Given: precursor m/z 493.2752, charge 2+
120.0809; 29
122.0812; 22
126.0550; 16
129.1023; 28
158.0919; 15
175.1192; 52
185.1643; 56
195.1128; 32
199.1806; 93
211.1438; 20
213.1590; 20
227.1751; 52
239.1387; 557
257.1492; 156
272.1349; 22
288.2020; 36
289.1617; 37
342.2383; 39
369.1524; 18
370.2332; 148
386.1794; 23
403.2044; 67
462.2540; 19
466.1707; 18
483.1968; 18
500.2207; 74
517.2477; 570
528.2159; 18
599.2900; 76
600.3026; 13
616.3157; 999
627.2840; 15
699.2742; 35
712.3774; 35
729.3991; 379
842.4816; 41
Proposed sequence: [Acetyl]-TLLVNNNR (prob. 99%)
Mods: acetylation on the N-terminus | Monoisotopic mass: 984.5352 Da | Mass error: +0.6 ppm | Share of listed intensity explained: 91% | Bonds covered: 7 of 7 | Precursor neutral mass: 984.536 Da
Peak assignments: y1 at 175.1192 | y2 at 289.1617 | y3 at 403.2044 | y4 at 517.2477 | y5 at 616.3157 | y6 at 729.3991 | y7 at 842.4816 | b2 at 257.1492 | b3 at 370.2332 | y1-17 at 158.0919 | y2-17 at 272.1349 | y3-17 at 386.1794 | y4-17 at 500.2207 | y5-17 at 599.2900 | y6-17 at 712.3774 | b2-18 at 239.1387 | a3 at 342.2383 | internal-LV-28 at 185.1643 | internal-LL-28 at 199.1806 | internal-LV at 213.1590 | internal-LL at 227.1751

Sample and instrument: Biological source: Homo sapiens. Proteolysis: trypsin. Note that fragmentation was by HCD.